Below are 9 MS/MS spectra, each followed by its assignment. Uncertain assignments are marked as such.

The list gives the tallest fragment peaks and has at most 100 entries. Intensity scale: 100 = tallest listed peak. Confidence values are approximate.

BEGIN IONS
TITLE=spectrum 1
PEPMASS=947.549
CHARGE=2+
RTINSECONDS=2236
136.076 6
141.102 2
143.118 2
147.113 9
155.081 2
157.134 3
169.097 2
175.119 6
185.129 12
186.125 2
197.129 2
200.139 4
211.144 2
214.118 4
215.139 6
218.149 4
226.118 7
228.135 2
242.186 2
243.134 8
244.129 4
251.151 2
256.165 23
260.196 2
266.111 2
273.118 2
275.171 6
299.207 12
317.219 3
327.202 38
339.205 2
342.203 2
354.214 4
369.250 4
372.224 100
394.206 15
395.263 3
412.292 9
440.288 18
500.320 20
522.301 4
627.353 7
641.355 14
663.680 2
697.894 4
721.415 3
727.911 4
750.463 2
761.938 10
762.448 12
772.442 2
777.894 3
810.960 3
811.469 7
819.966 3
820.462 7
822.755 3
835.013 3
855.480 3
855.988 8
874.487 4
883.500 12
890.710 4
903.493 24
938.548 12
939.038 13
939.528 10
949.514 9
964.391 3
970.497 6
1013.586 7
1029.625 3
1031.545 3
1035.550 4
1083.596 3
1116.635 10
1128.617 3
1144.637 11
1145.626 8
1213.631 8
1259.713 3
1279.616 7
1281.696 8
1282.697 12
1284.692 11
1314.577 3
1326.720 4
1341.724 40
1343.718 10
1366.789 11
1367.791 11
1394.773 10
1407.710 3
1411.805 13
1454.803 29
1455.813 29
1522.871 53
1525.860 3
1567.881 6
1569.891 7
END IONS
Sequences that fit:
#1 LAAAILGGVDQIHIKPGAK with a sodium ion in place of a proton (+21.982 Da); the site is not settled [90%]
Source protein: rRNA 2'-O-methyltransferase fibrillarin (FBL, P22087)
Assigned peaks: 147.11 is y1, 155.08 is internal-PG, 157.13 is a2, 185.13 is b2, 200.14 is y2-H2O, 214.12 is internal-AAA, 218.15 is y2, 226.12 is internal-PGA, 228.14 is internal-LGG, 242.19 is internal-IK, 251.15 is internal-IH, 256.17 is b3, 275.17 is y3, 299.21 is a4, 327.20 is b4, 354.21 is y4-H2O, 369.25 is internal-AAIL, 372.22 is y4, 412.29 is a5, 440.29 is b5, 500.32 is y5, 641.36 is b13++, 697.89 is b14++, 727.91 is y14++, 750.46 is y7, 761.94 is b15++, 810.96 is y16-H2O++, 811.47 is y16-NH3++, 819.97 is y16++, 855.48 is y17++, 874.49 is b18++, 903.49 is b10, 938.55 is parent-H2O++, 939.04 is parent-NH3++, 1031.55 is b11, 1116.64 is a12, 1128.62 is y10, 1144.64 is b12, 1281.70 is b13, 1282.70 is b13 M+1, 1284.69 is y12, 1341.72 is y13, 1366.79 is a14, 1367.79 is a14 M+1, 1394.77 is b14, 1454.80 is y14, 1455.81 is y14 M+1, 1522.87 is b15, 1567.88 is y15

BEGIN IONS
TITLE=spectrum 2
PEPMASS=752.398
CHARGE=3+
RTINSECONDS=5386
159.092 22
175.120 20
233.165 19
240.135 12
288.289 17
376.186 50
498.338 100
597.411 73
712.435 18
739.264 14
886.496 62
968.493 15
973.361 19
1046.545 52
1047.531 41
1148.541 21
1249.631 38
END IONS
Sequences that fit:
#1 LFDFLGSLLTTC[+57.0215]SSDVPLLR as its M+1 isotope [90%]
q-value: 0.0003 | Source protein: E3 ubiquitin-protein ligase HERC2 (HERC2, O95714)
Assigned peaks: 175.12 is y1, 233.17 is a2, 376.19 is b3, 498.34 is y4, 597.41 is y5, 712.44 is y6, 886.50 is y8, 1046.55 is y9

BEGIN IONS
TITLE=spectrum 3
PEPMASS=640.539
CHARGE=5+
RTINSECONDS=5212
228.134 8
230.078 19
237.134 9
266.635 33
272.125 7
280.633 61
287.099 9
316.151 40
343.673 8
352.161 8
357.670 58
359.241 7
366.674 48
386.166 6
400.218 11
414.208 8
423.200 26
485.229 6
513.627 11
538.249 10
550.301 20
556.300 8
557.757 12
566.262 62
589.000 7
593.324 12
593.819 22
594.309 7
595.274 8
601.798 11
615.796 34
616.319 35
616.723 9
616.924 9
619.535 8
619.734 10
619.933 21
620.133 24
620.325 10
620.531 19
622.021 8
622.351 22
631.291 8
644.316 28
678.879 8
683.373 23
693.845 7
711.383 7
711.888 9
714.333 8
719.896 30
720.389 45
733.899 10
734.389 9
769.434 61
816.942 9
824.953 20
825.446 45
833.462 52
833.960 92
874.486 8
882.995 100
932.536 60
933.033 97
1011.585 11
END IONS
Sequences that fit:
#1 HVDAHATLNDGVVVQVM[+57.0215]GLLSNNNQALRR [20%]
#2 HVDAHATLND[+57.0215]GVVVQVMGLLSNNNQALRR [15%]
Positional isomers that this scan does not fully resolve.
Assigned peaks under the best match: 237.13 is b2, 272.13 is internal-DGV, 280.63 is b5++, 287.10 is internal-NDG, 316.15 is b6++, 352.16 is b3, 357.67 is b7-H2O++, 366.67 is b7++, 386.17 is internal-NDGV, 400.22 is internal-ATLN, 414.21 is b8-H2O++, 423.20 is b4, 566.26 is b11++, 593.32 is y10++, 615.80 is b12++, 631.29 is b6, 714.33 is b7-H2O

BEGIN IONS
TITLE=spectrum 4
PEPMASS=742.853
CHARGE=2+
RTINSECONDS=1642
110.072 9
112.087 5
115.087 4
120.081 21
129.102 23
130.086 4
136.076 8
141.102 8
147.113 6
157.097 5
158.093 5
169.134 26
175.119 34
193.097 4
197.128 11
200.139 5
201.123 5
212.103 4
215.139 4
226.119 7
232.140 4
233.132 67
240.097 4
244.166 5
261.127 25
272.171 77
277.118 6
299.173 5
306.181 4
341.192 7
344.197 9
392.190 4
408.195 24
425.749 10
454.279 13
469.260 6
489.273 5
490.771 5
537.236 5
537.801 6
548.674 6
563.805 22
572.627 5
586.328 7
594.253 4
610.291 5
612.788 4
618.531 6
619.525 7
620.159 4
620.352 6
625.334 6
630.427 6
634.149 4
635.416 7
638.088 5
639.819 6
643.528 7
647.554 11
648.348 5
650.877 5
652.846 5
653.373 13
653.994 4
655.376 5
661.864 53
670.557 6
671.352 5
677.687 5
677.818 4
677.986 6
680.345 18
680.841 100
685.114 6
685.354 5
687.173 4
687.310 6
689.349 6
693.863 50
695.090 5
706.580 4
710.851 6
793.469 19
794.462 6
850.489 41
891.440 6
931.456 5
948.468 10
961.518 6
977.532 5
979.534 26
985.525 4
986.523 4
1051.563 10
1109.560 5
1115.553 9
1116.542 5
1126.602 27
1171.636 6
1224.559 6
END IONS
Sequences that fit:
#1 M[+15.9949]IFEGPNKLS[+79.9663]PR [99%]
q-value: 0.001 | Source protein: Pre-mRNA cleavage complex 2 protein Pcf11 (PCF11, O94913)
Assigned peaks: 112.09 is Imm-R-NH3, 120.08 is Imm-F, 158.09 is y1-NH3, 175.12 is y1, 197.13 is b2-CH4SO, 212.10 is internal-PN, 233.13 is a2, 261.13 is b2, 272.17 is y2, 277.12 is internal-FE, 341.19 is y3-H3PO4, 344.20 is b3-CH4SO, 408.20 is b3, 425.75 is y8-H3PO4++, 454.28 is y4-H3PO4, 537.24 is b4, 563.81 is y10-H3PO4++, 594.25 is b5, 612.79 is y10++, 620.35 is y11-H3PO4++, 680.35 is y5, 693.86 is parent-H3PO4++, 710.85 is parent-CH4SO++, 793.47 is y7-H3PO4, 850.49 is y8-H3PO4, 891.44 is y7, 948.47 is y8, 979.53 is y9-H3PO4, 1115.55 is b10-H3PO4, 1126.60 is y10-H3PO4, 1224.56 is y10

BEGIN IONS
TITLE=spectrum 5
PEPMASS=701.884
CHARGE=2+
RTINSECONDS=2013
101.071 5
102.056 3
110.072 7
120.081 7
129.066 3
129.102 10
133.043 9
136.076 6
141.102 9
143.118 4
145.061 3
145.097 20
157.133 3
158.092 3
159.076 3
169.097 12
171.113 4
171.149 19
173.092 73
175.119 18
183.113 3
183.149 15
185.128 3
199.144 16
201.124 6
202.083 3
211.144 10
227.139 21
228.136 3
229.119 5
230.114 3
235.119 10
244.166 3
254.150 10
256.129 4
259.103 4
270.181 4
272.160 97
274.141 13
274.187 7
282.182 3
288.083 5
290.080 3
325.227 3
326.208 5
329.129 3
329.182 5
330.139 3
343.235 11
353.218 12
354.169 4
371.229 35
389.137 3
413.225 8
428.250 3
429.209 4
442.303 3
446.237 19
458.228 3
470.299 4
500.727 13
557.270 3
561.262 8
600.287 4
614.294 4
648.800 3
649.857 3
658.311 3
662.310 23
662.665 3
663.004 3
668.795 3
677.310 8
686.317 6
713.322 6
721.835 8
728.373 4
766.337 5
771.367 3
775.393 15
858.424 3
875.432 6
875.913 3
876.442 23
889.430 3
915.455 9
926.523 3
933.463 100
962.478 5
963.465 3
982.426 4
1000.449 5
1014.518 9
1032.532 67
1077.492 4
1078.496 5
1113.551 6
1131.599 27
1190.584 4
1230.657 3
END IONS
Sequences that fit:
#1 TAVVVGTITDD[+57.0215]VR [75%]
Assigned peaks: 143.12 is internal-AV-CO, 145.10 is a2, 158.09 is y1-NH3, 159.08 is internal-GT, 171.11 is internal-AV, 171.15 is internal-VV-CO, 173.09 is b2, 175.12 is y1, 199.14 is internal-VV, 244.17 is a3, 254.15 is b3-H2O, 270.18 is internal-AVV, 272.16 is b3, 274.19 is y2, 288.08 is internal-DD[+57.0215], 343.24 is a4, 353.22 is b4-H2O, 371.23 is b4, 429.21 is y3-NH3, 442.30 is a5, 446.24 is y3, 458.23 is y8-H2O++, 470.30 is b5, 561.26 is y4, 662.31 is y5, 775.39 is y6, 858.42 is y7-H2O, 876.44 is y7, 915.46 is y8-H2O, 933.46 is y8, 1014.52 is y9-H2O, 1032.53 is y9, 1131.60 is y10

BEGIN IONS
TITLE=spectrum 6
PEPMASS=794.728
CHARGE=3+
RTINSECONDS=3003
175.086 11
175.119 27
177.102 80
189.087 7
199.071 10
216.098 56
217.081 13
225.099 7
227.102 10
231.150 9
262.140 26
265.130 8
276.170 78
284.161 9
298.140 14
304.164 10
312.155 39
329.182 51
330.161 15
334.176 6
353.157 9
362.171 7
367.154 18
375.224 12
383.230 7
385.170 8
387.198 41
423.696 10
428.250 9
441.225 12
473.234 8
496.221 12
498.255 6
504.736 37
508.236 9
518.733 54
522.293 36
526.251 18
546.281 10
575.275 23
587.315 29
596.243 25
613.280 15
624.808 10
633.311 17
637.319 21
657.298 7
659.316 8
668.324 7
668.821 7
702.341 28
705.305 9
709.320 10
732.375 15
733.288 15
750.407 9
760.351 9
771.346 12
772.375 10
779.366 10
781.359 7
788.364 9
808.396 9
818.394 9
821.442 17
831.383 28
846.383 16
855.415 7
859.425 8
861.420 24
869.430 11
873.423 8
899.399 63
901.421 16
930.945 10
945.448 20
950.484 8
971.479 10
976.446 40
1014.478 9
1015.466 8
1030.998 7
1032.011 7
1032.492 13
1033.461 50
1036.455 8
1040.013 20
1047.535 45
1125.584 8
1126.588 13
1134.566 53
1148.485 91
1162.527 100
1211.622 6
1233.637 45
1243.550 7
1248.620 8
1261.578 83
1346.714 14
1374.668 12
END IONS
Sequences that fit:
#1 [+57.0215]-FVHSENQHLVSPEALDFLDK [40%]
#2 FVH[+57.0215]SENQHLVSPEALDFLDK [10%]
Positional isomers that this scan does not fully resolve.
Assigned peaks under the best match: 177.10 is a1, 262.14 is y2, 276.17 is a2, 284.16 is internal-VSP, 298.14 is internal-PEA, 304.16 is b2, 375.22 is y3, 385.17 is internal-SPEA, 441.23 is b3, 518.73 is b8++, 522.29 is y4, 526.25 is internal-PEALD, 575.28 is b9++, 624.81 is b10++, 637.32 is y5, 657.30 is b5, 659.32 is b11-H2O++, 668.32 is b11++, 668.82 is b11++ M+1, 750.41 is y6, 771.35 is b6, 772.38 is b13-H2O++, 821.44 is y7, 873.42 is b15++, 899.40 is b7, 930.95 is b16++, 950.48 is y8, 971.48 is y17++, 1031.00 is y18-H2O++, 1036.46 is b8, 1040.01 is y18++, 1047.54 is y9, 1134.57 is y10, 1233.64 is y11, 1248.62 is b10, 1346.71 is y12

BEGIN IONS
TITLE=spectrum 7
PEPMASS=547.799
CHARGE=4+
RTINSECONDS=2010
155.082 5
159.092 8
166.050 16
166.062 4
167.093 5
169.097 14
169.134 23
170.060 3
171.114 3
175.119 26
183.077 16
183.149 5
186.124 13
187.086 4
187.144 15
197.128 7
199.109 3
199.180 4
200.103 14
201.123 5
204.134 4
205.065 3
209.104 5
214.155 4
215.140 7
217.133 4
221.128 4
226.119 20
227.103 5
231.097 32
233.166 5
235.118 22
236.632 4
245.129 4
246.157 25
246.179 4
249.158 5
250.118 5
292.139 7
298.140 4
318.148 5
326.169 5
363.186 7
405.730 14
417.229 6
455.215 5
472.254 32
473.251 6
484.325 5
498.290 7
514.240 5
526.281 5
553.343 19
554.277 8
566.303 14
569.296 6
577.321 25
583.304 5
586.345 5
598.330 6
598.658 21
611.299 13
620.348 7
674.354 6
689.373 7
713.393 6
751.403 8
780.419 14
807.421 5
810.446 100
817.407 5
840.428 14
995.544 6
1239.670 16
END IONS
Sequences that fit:
#1 AQPVPHYGVPFK[+57.0215]PQIPEAR [90%]
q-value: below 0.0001 | Source protein: Targeting protein for Xklp2 (TPX2, Q9ULW0)
Assigned peaks: 175.12 is y1, 183.08 is b2-NH3, 200.10 is b2, 236.63 is y4++, 246.16 is y2, 298.14 is internal-PEA, 405.73 is y7++, 472.25 is y4, 498.29 is y8++, 554.28 is internal-PHYGV, 598.33 is y15+++, 620.35 is y10++, 689.37 is y12-H2O++, 713.39 is y6, 810.45 is y7, 995.54 is y8, 1239.67 is y10

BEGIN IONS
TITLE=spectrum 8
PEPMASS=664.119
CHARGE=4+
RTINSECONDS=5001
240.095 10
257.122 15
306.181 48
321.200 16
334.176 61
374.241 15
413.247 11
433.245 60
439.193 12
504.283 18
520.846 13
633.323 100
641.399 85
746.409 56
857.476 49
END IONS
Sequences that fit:
#1 [+57.0215]-IYVAELIQQLQQQALSEPAVVQK [40%]
Assigned peaks: 257.12 is internal-QQ, 306.18 is a2, 321.20 is y6++, 334.18 is b2, 374.24 is y3, 433.25 is b3, 504.28 is b4, 633.32 is b5, 641.40 is y6, 746.41 is b6, 857.48 is y8

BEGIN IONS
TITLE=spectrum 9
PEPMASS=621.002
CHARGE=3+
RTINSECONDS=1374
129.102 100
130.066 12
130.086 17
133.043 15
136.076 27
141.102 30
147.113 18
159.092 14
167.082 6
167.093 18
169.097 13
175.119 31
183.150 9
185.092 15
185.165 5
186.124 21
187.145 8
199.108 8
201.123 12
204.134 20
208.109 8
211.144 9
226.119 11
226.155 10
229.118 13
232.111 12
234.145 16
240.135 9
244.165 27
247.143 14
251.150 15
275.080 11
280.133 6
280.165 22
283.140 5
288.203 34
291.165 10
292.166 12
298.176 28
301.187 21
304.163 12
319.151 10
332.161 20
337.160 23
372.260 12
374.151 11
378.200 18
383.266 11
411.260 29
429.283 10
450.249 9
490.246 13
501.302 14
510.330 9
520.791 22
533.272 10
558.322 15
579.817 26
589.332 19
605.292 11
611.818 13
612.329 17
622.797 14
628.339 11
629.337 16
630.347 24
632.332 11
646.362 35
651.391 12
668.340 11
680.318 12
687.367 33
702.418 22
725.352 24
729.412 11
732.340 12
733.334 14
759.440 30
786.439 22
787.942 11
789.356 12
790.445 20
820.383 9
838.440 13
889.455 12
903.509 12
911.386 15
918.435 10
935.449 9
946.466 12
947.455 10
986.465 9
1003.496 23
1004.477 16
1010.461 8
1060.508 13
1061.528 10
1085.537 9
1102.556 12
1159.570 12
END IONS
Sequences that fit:
#1 [+57.0215]-KYPSIIVNC[+57.0215]VEEKPK [85%]
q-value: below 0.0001 | Source protein: 5'-3' exoribonuclease 2 (XRN2, Q9H0D6)
Assigned peaks: 129.10 is y1-H2O, 130.09 is y1-NH3, 133.04 is Imm-C(cam), 136.08 is Imm-Y, 147.11 is y1, 186.12 is b1, 226.16 is y2-H2O, 244.17 is y2, 280.17 is internal-PSI-H2O, 298.18 is internal-PSI, 332.16 is b2-NH3, 372.26 is y3, 374.15 is internal-VNC[+57.0215], 411.26 is internal-PSII, 501.30 is y4, 510.33 is internal-PSIIV, 533.27 is b4, 612.33 is y5-H2O, 628.34 is b5-H2O, 630.35 is y5, 646.36 is b5, 729.41 is y6, 759.44 is b6, 838.44 is y14++, 986.47 is y8-NH3, 1003.50 is y8, 1085.54 is y9-NH3, 1102.56 is y9

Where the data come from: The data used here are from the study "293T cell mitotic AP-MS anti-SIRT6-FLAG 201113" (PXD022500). The sample under study is from Homo sapiens. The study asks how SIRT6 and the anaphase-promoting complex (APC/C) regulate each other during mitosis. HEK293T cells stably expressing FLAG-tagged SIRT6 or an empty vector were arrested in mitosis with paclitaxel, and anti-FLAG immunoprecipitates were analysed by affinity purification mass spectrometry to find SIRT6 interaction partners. Enzymatic digestion was performed using trypsin. Peptides were fragmented with HCD and the spectra were recorded on Q Exactive HF.